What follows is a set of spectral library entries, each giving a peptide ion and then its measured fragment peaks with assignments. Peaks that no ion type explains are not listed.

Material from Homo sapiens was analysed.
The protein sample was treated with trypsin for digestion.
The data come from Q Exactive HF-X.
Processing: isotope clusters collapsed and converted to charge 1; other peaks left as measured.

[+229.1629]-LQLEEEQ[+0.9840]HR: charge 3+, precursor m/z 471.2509
101.07 <9> [immonium Q]
102.05 <26> [immonium E]
110.07 <63> [immonium H]
112.09 <7> [immonium R-NH3]
158.09 <5> [y1-NH3]
175.12 <41> [y1]
230.17 <100> [cleaved tag]
295.15 <6> [y2-NH3]
312.18 <23> [y2]
315.26 <11> [a1]
343.25 <31> [b1]
441.22 <6> [y3]
443.32 <7> [a2]
570.26 <5> [y4]
584.40 <8> [b3]
699.31 <9> [y5]
713.44 <5> [b4]
Assignment confidence: 0.99

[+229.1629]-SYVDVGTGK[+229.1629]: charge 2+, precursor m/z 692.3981
136.08 <3> [immonium Y]
230.17 <48> [cleaved tag]
289.21 <5> [a1]
317.20 <15> [b1]
376.28 <13> [y1]
433.30 <5> [y2]
452.27 <5> [a2]
480.27 <7> [b2]
579.33 <5> [b3]
591.37 <12> [y4]
690.44 <14> [y5]
694.36 <25> [b4]
793.43 <4> [b5]
805.46 <6> [y6]
850.45 <3> [b6]
904.53 <3> [y7]
1383.79 <100> [precursor]
Assignment confidence: 0.99

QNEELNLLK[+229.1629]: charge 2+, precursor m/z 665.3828
101.07 <10> [a1]
102.05 <15> [immonium E]
225.10 <27> [b2-H2O]
226.08 <28> [b2-NH3]
228.13 <10> [int(LN)]
230.17 <53> [cleaved tag]
241.08 <12> [int(EE-H2O)]
243.11 <12> [b2]
244.09 <7> [int(NE)]
259.09 <11> [int(EE)]
354.14 <14> [b3-H2O]
355.12 <30> [b3-NH3]
372.15 <8> [b3]
376.28 <100> [y1]
483.18 <12> [b4-H2O]
484.17 <11> [b4-NH3]
489.36 <69> [y2]
602.44 <32> [y3]
699.46 <7> [y4-NH3]
716.49 <38> [y4]
829.57 <18> [y5]
958.61 <8> [y6]
Assignment confidence: 0.99